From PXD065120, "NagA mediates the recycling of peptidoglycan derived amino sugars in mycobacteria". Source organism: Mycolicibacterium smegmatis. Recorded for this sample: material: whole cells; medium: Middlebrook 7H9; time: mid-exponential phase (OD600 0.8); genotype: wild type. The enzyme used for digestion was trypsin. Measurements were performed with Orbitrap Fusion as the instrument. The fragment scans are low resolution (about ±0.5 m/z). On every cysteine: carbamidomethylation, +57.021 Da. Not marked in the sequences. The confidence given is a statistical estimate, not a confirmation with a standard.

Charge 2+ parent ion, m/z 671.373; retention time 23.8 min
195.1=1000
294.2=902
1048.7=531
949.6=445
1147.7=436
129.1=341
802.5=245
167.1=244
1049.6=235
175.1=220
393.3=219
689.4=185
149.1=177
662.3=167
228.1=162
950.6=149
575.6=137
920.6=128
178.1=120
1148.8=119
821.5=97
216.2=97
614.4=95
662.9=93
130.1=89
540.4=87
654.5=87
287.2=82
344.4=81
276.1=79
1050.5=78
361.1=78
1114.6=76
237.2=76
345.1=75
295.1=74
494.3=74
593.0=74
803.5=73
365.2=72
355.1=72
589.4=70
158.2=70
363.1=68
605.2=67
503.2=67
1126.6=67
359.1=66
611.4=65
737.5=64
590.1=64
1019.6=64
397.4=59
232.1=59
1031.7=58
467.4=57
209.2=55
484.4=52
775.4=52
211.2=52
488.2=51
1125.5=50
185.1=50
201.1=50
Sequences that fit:
1) GHVVFINSGAGRK	0.99
Chemical formula: C59H96N20O16; Calculated mass: 1340.7313 Da; Bond coverage: 6 of 12; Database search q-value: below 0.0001; Source protein: Short-chain dehydrogenase/reductase SDR (MSMEI_6728, I7GGS2); Location: 119-131
What each peak is:
195.1=1000 <b2>
294.2=902 <b3>
1048.7=531 <y10>
949.6=445 <y9>
1147.7=436 <y11>
129.1=341 <y1-H2O>
802.5=245 <y8>
167.1=244 <a2>
1049.6=235 <y10 M+1>
175.1=220 <unassigned>
393.3=219 <b4>
689.4=185 <y7>
149.1=177 <unassigned>
662.3=167 <parent-H2O++>
228.1=162 <unassigned>
950.6=149 <y9 M+1>
575.6=137 <unassigned>
920.6=128 <unassigned>
178.1=120 <b2-NH3>
1148.8=119 <y11 M+1>
821.5=97 <unassigned>
216.2=97 <unassigned>
614.4=95 <unassigned>
662.9=93 <unassigned>
130.1=89 <unassigned>
540.4=87 <b5>
654.5=87 <unassigned>
287.2=82 <unassigned>
344.4=81 <unassigned>
276.1=79 <b3-H2O>
1050.5=78 <unassigned>
361.1=78 <unassigned>
1114.6=76 <unassigned>
237.2=76 <unassigned>
345.1=75 <unassigned>
295.1=74 <unassigned>
494.3=74 <unassigned>
593.0=74 <unassigned>
803.5=73 <y8 M+1>
365.2=72 <a4>
355.1=72 <unassigned>
589.4=70 <unassigned>
158.2=70 <unassigned>
363.1=68 <unassigned>
605.2=67 <unassigned>
503.2=67 <unassigned>
1126.6=67 <unassigned>
359.1=66 <unassigned>
611.4=65 <unassigned>
737.5=64 <unassigned>
590.1=64 <unassigned>
1019.6=64 <unassigned>
397.4=59 <unassigned>
232.1=59 <unassigned>
1031.7=58 <y10-NH3>
467.4=57 <unassigned>
209.2=55 <unassigned>
484.4=52 <unassigned>
775.4=52 <unassigned>
211.2=52 <unassigned>
488.2=51 <y5>
1125.5=50 <unassigned>
185.1=50 <unassigned>
201.1=50 <unassigned>